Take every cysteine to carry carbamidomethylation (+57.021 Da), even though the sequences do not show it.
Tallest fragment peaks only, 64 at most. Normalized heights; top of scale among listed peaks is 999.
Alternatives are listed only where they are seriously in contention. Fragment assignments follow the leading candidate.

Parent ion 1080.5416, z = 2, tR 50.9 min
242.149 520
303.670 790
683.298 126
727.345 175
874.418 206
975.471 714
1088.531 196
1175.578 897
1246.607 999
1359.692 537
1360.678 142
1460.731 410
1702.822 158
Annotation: 242.149 [b2], 683.298 [b6-NH3], 727.345 [y5], 874.418 [y6], 975.471 [y7], 1088.531 [y8], 1175.578 [y9], 1246.607 [y10], 1359.692 [y11], 1460.731 [y12], 1702.822 [y14]
ID: IQSENQTLASITFQNYFR (0.99)
Elemental formula: C96H146N26O31
Error: +1.8 ppm
Explained intensity: 84%
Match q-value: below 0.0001

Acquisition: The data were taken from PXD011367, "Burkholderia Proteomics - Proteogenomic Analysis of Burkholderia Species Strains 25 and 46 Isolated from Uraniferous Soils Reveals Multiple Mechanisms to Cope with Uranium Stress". The sample was obtained from Burkholderia sp. H5.7(2011). Sample conditions: strain: SRS-46; genome: SAMN08567954; material: cells; treatment: uranyl nitrate; dose: 1000 µM uranium; time: 1 day; medium: 4 M medium with 0.04% yeast extract. Proteolytic enzyme: trypsin. The experiment used Q Exactive as its mass spectrometer.